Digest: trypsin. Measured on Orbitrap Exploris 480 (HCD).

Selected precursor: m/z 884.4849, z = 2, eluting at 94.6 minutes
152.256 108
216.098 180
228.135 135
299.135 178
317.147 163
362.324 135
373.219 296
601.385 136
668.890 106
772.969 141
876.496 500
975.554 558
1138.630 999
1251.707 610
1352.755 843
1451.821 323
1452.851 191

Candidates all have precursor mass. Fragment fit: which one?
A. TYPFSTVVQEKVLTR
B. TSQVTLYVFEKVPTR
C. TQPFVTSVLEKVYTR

Option B.

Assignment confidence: secure, 99%
Assignments: internal-SQ at 216.098, internal-QV at 228.135, b(3)-H2O at 299.135, b(3) at 317.147, y(3) at 373.219, y(7) at 876.496, y(8) at 975.554, y(9) at 1138.630, y(10) at 1251.707, y(11) at 1352.755, y(12) at 1451.821